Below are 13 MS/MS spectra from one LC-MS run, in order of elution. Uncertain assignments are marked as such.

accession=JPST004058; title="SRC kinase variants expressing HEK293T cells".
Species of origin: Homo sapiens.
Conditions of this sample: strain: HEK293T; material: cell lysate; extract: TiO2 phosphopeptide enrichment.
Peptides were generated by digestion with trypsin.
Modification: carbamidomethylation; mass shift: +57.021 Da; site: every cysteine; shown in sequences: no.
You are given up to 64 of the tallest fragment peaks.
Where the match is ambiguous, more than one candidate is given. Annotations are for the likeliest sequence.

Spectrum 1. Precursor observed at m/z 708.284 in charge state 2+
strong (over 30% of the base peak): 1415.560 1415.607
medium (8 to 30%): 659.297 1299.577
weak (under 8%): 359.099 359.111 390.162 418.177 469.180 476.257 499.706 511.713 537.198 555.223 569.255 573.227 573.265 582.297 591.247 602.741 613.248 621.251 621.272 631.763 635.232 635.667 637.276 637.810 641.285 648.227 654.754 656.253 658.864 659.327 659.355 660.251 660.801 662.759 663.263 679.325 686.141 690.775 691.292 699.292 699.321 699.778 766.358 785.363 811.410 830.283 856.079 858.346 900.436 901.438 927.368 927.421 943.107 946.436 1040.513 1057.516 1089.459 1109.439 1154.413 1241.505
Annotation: y5 = 659.327, y7 = 927.368, y8²⁺ = 499.706, y10 = 1241.505, y10²⁺ = 621.251, b10 = 1154.413, y8-H3PO4 = 900.436, y9-H2O = 1109.439, y9-H2O²⁺ = 555.223, y11-NH3²⁺ = 656.253, p-H3PO4²⁺ = 659.297, p-NH3²⁺ = 699.778, p = 1415.560, y8-H3PO4 M+1 = 901.438
Best candidate: SSNEATS[Phospho]PYHSR
Estimated probability: 0.60
Next best: SSNEAT[Phospho]SPYHSR (prob. 0.25)
These differ only in where the modification sits.
Neutral mass: 1414.553 Da

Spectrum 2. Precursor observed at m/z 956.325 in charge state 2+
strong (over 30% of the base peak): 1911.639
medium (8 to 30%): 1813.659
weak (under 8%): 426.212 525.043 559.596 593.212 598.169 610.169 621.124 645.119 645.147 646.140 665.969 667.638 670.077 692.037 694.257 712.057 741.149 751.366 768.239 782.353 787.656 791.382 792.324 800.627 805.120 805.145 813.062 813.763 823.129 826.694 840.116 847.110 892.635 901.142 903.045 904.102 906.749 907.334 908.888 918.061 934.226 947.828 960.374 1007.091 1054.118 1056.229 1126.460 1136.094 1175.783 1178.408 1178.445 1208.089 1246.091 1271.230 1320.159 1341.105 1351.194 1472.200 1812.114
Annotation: y3 = 426.212, y4 = 593.212, y5 = 694.257, y7-H3PO4 = 782.353, y10-H3PO4 = 1178.408, p-H3PO4²⁺ = 907.334, p-NH3²⁺ = 947.828, p = 1911.639
Best candidate: YVDEENS[Phospho]DGETS[Phospho]NHR
Estimated probability: 0.70
Next best: YVDEENS[Phospho]DGET[Phospho]SNHR (prob. 0.15)
These differ only in where the modification sits.
Neutral mass: 1910.635 Da

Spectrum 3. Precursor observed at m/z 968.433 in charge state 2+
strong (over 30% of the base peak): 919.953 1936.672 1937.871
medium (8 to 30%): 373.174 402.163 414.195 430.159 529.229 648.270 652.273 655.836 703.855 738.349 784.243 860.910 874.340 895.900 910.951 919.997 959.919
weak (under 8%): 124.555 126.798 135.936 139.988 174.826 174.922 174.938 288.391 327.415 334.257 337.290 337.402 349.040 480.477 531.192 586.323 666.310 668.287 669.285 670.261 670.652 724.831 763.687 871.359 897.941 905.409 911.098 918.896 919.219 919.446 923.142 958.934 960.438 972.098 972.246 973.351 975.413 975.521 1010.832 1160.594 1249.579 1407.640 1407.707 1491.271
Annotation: y11 = 1249.579, y13 = 1407.640, y17²⁺ = 918.896, b4 = 414.195, y6-H2O = 648.270, y8-H2O = 905.409, b7-H2O = 669.285, b7-NH3 = 670.261, p-H3PO4²⁺ = 919.446, p-NH3²⁺ = 959.919
Best candidate: VGEQDSAPTQEKPTS[Phospho]PGK
Estimated probability: 0.45
Next best: VGEQDSAPTQEKPT[Phospho]SPGK (prob. 0.10)
These differ only in where the modification sits.
Neutral mass: 1934.851 Da

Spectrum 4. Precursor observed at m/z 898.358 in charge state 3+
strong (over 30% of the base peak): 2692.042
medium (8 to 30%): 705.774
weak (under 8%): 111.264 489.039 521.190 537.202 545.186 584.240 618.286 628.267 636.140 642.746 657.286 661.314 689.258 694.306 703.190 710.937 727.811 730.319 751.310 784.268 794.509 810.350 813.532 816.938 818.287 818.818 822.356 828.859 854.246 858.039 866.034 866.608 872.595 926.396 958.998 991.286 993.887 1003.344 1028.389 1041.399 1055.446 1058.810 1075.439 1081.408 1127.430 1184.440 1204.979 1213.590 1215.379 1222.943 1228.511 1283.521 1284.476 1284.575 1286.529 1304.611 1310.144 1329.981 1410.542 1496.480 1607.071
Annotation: y5 = 661.314, y9 = 1127.430, y12 = 1410.542, y12²⁺ = 705.774, b6 = 545.186, b9 = 818.287, b12 = 1184.440, b13 = 1283.521
Best candidate: GGGDEESGEHTQVPADS[Phospho]PDSQEEQK
Estimated probability: 0.70
Next best: GGGDEESGEHTQVPADSPDS[Phospho]QEEQK (prob. 0.20)
These differ only in where the modification sits.
Neutral mass: 2692.052 Da

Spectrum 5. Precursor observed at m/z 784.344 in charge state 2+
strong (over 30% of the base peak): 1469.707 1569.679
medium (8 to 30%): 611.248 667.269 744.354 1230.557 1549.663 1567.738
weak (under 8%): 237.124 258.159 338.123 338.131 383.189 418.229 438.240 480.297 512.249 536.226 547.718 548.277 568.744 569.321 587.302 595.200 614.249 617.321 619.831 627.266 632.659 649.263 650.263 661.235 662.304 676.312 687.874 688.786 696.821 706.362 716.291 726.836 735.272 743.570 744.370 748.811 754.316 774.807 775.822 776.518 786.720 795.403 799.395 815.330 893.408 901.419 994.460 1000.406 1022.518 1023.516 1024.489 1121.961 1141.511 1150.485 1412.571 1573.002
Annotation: y4 = 418.229, y6 = 676.312, y8 = 901.419, y11 = 1230.557, b2 = 338.123, b4 = 536.226, b5 = 667.269, b10²⁺ = 611.248, b4-H3PO4 = 438.240, b5-H2O = 649.263, b12-H3PO4²⁺ = 662.304, p-NH3²⁺ = 775.822
Best candidate: RT[Phospho]PTMPQEEAAEK
Estimated probability: 0.85
Matched intensity: 14%
Neutral mass: 1566.673 Da
Order not shown by the fragments: R1-T2, P3-T4, P6-Q7, A11-K13

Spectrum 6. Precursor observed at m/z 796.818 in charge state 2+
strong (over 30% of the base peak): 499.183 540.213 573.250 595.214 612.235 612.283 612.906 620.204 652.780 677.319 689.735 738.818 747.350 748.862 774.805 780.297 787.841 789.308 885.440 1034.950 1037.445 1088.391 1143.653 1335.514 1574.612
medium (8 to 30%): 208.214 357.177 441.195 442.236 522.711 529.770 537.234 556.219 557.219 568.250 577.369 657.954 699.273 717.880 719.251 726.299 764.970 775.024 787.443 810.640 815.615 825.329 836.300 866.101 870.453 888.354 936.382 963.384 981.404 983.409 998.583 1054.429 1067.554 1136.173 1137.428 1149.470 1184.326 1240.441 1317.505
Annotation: y5 = 612.235, y11 = 1335.514, b3 = 357.177, b5 = 573.250, b8 = 981.404, y5-NH3 = 595.214, y6-H3PO4 = 677.319, y9-H3PO4 = 1037.445, y11-H2O = 1317.505, b4-NH3 = 441.195, b5-NH3 = 556.219, b8-H2O = 963.384
Best candidate: QEVTDMNYPS[Phospho]NKS
Estimated probability: 0.90
Next best: QEVTDMNYPSNKS[Phospho] (prob. 0.05)
These differ only in where the modification sits.
Matched intensity: 20%
Neutral mass: 1591.621 Da
Order not shown by the fragments: Q1-E2, T4-D5, M6-Y8, P9-S13

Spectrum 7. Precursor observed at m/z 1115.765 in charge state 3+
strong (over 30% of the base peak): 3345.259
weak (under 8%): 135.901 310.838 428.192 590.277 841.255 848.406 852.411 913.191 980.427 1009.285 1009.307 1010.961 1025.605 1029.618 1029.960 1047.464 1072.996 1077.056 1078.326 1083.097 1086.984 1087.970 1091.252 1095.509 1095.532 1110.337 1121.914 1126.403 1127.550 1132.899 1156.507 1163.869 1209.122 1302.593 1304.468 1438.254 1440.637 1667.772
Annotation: y5 = 590.277, b8 = 852.411, b10 = 1095.509, p-H3PO4³⁺ = 1083.097, p = 3345.259
Best candidate: AEEPPSQLDQDTQVQDM[Oxidation]DEGS[Phospho]DDEEEGQK
Estimated probability: 0.50
Next best: AEEPPSQLDQDT[Phospho]QVQDM[Oxidation]DEGSDDEEEGQK (prob. 0.10)
These differ only in where the modification sits.
Neutral mass: 3344.273 Da

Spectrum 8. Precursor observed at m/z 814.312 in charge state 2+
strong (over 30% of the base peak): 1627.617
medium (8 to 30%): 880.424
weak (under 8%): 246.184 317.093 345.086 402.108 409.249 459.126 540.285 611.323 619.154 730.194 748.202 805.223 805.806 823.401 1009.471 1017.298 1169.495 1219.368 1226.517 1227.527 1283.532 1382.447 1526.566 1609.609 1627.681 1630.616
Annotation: y2 = 246.184, y3 = 409.249, y4 = 540.285, y5 = 611.323, y7 = 823.401, y8 = 880.424, y9 = 1009.471, y10 = 1169.495, y11 = 1226.517, y12 = 1283.532, y13 = 1526.566, b2 = 345.086, b3 = 402.108, b4 = 459.126, b5 = 619.154, b6 = 748.202, b7 = 805.223, b9 = 1017.298, b11 = 1219.368, b12 = 1382.447, b6-H2O = 730.194, a2 = 317.093, p-NH3²⁺ = 805.806, p = 1627.617, y11 M+1 = 1227.527
Best candidate: TY[Phospho]GGCEGPDAMYVK
Estimated probability: 0.99
Matched intensity: 93%
Neutral mass: 1626.609 Da
Order not shown by the fragments: P8-D9, V13-K14

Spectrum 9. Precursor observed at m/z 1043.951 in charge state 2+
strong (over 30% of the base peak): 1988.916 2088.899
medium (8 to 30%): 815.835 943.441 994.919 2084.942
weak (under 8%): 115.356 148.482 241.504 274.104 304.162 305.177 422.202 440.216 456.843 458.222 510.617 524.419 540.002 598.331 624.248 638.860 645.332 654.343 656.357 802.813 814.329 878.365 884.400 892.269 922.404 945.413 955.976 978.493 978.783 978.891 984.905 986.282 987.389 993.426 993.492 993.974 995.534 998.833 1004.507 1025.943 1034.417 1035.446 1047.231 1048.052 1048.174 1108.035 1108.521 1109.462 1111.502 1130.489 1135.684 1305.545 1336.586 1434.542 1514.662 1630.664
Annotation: y2 = 304.162, y5 = 645.332, y18²⁺ = 993.426, b5 = 458.222, b7 = 654.343, b9 = 878.365, y18-NH3²⁺ = 984.905, b5-H2O = 440.216, b11-H3PO4 = 978.493, p-NH3²⁺ = 1035.446
Best candidate: TPASTPVS[Phospho]GTPQAS[Phospho]PMIER
Estimated probability: 0.55
Next best: TPASTPVSGT[Phospho]PQAS[Phospho]PMIER (prob. 0.20); TPASTPVS[Phospho]GT[Phospho]PQASPMIER (prob. 0.05)
These differ only in where the modification sits.
Neutral mass: 2085.887 Da

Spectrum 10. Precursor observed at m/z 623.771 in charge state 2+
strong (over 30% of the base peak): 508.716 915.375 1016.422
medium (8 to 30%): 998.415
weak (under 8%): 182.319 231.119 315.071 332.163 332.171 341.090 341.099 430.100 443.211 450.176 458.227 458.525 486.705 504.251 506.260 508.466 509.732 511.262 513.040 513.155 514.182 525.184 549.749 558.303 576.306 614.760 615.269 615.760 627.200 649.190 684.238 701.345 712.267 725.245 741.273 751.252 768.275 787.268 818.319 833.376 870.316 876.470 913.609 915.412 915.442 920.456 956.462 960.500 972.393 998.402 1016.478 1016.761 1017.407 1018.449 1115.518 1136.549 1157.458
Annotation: y4 = 504.251, y6 = 818.319, y7 = 915.375, y8 = 1016.422, y8²⁺ = 508.716, b2 = 231.119, b3 = 332.163, y8-H2O = 998.415, p-H2O²⁺ = 614.760, internal Y[Phospho]A = 315.071, internal PY[Phospho] = 341.090
Best candidate: MVTPY[Phospho]ANGWK
Estimated probability: 0.90
Matched intensity: 66%
Neutral mass: 1245.527 Da
Order not shown by the fragments: M1-V2, Y5-A6, N7-K10

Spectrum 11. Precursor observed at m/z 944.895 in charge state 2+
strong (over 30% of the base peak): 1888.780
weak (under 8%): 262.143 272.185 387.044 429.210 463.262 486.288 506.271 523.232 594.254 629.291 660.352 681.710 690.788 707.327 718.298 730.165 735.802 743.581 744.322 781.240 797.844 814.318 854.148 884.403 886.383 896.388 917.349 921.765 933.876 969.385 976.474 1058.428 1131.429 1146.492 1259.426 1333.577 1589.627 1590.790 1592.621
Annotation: y2 = 262.143, y6 = 660.352, y10 = 1058.428, y15 = 1589.627, b3 = 429.210, b5 = 629.291, b6 = 744.322, p = 1888.780
Best candidate: WLEEADSSSGS[Phospho]PTSIDK
Estimated probability: 0.65
Next best: WLEEADSSS[Phospho]GSPTSIDK (prob. 0.15); WLEEADSS[Phospho]SGSPTSIDK (prob. 0.10)
These differ only in where the modification sits.
Neutral mass: 1887.775 Da

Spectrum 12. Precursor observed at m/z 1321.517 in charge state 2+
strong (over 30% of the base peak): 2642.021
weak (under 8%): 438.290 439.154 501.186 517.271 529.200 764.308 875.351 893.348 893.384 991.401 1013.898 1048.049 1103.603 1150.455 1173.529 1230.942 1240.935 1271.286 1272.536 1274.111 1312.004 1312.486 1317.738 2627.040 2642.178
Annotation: y15²⁺ = 875.351, b7 = 764.308, b8 = 893.348, p-H3PO4²⁺ = 1272.536, p = 2642.021
Best candidate: ETDEAAFEPDYNESDSESNVS[Phospho]VK
Estimated probability: 0.15
Next best: ETDEAAFEPDYNESDSES[Phospho]NVSVK (prob. 0.15); ETDEAAFEPDYNESDS[Phospho]ESNVSVK (prob. 0.10); ETDEAAFEPDYNES[Phospho]DSESNVSVK (prob. 0.10)
These differ only in where the modification sits.
Neutral mass: 2641.019 Da

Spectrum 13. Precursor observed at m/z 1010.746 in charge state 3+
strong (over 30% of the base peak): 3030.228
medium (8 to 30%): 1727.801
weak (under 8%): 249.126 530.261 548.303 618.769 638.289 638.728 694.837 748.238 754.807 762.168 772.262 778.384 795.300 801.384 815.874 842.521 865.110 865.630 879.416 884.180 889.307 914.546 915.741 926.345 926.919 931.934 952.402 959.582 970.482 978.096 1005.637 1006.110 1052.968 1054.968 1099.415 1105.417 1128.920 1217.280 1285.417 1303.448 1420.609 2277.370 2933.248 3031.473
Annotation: y5 = 548.303, y13 = 1420.609, y15²⁺ = 815.874, y16 = 1727.801, y19²⁺ = 1052.968, b10 = 1303.448, b18²⁺ = 1105.417, b10-H2O = 1285.417, p-H3PO4³⁺ = 978.096, p = 3030.228
Best candidate: ERECS[Phospho]PSS[Phospho]PLPPLPEDEEGSEVTNSK
Estimated probability: 0.50
Next best: ERECSPS[Phospho]S[Phospho]PLPPLPEDEEGSEVTNSK (prob. 0.10)
These differ only in where the modification sits.
Neutral mass: 3029.216 Da